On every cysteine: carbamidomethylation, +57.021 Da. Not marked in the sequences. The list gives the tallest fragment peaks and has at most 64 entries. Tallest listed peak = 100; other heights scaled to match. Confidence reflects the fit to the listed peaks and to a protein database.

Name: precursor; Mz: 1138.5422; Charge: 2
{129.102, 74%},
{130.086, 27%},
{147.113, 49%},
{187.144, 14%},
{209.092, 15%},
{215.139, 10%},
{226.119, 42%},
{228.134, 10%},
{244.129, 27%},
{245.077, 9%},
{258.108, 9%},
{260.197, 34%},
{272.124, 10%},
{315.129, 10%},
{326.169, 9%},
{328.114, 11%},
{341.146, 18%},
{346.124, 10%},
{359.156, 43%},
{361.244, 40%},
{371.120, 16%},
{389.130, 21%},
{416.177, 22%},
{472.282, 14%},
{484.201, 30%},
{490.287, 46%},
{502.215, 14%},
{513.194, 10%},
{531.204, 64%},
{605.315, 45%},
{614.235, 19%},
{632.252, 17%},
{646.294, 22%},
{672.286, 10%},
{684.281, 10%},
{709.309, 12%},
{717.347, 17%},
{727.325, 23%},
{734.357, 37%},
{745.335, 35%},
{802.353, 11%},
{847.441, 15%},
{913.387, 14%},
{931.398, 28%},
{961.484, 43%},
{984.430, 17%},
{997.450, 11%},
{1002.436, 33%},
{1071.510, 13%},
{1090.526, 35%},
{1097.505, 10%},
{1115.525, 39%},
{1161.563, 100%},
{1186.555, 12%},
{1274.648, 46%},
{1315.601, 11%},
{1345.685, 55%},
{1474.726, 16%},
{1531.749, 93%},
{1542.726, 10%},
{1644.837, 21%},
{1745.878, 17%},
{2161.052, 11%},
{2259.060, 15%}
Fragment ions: {"147.113": "y1+", "260.197": "y2+", "361.244": "y3+", "490.287": "y4+", "605.315": "y5+", "734.357": "y6+", "847.441": "y7+", "961.484": "y8+", "1090.526": "y9+", "1161.563": "y10+", "1274.648": "y11+", "1345.685": "y12+", "1474.726": "y13+", "1531.749": "y14+", "1644.837": "y15+", "1745.878": "y16+", "2161.052": "y20+", "244.129": "b2+", "359.156": "b3+", "416.177": "b4+", "531.204": "b5+", "632.252": "b6+", "745.335": "b7+", "802.353": "b8+", "931.398": "b9+", "1002.436": "b10+", "1115.525": "b11+", "1186.555": "b12+", "1315.601": "b13+", "1542.726": "b15+", "129.102": "y1-H2O+", "130.086": "y1-NH3+", "226.119": "b2-H2O+", "341.146": "b3-H2O+", "513.194": "b5-H2O+", "614.235": "b6-H2O+", "727.325": "b7-H2O+", "913.387": "b9-H2O+", "984.430": "b10-H2O+", "1097.505": "b11-H2O+", "187.144": "internal-TL-CO", "215.139": "internal-TL", "228.134": "internal-NL", "245.077": "internal-ED", "258.108": "internal-GEA", "315.129": "internal-AEN", "328.114": "internal-DET-H2O", "346.124": "internal-DET", "389.130": "internal-DGDT"}
Call: DKDGDTLGEAIAENLEDETIK
Confidence: very strong
Elemental formula: C94H154N24O41
Share of listed intensity explained: 87%
Precursor neutral mass: 2275.070 Da
Order not shown by the fragments: none

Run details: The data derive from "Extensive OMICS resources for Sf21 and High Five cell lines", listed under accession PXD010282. Organisms in this study: Spodoptera frugiperda and Trichoplusia ni. Conditions of this sample: strain: Sf21; material: cells; extract: tryptic peptides, high pH reversed-phase prefractionated; method: MaxQuant Andromeda peak list, HCD FTMS. Digestion enzyme: trypsin. These are deconvoluted peaks, so an ion of higher charge, the precursor included, can appear at its 1+ m/z.